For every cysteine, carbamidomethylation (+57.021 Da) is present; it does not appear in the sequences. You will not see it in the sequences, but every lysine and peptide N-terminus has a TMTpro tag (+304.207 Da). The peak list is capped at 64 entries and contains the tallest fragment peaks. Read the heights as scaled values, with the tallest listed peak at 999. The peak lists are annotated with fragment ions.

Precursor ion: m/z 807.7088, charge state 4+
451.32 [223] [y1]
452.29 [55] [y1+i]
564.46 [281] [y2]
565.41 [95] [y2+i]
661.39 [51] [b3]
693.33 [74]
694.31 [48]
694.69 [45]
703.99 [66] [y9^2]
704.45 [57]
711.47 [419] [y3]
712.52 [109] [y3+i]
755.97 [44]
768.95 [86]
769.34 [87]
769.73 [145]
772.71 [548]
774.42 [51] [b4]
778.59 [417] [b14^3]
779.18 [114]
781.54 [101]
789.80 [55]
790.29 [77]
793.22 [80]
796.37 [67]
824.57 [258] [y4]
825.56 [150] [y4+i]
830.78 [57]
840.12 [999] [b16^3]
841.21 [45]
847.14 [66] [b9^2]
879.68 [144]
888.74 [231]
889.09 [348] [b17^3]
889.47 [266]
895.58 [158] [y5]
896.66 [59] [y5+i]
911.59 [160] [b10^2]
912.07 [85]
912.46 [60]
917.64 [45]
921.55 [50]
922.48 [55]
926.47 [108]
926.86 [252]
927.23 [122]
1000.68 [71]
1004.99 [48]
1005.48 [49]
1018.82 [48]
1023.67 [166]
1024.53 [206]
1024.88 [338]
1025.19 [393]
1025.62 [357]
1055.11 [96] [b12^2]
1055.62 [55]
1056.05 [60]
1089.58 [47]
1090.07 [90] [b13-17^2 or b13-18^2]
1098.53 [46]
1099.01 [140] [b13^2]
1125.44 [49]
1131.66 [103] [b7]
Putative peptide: INELIEDEKEWTSHALFLK
Match confidence: confident, 99%
Chemical formula: C130[13C]21H238N28[15N]6O42
Calculated monoisotopic mass: 3226.8060 Da
Mass error: +0.0 ppm
Backbone bonds with an ion: 12 of 18
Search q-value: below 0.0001
Taxon: Streptomyces formicae
Stretches of unproven order: I1-E3, I5-D7, E8-K9, W11-T12

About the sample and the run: The sample was sourced from Streptomyces formicae. Experimental condition: material: whole-cell biomass; medium: SFM agar; time: 5 days growth. Proteins were subjected to digestion with trypsin. Note that the data were acquired on Orbitrap Eclipse with CID fragmentation. Low-resolution MS/MS; allow 0.5 m/z on fragment masses.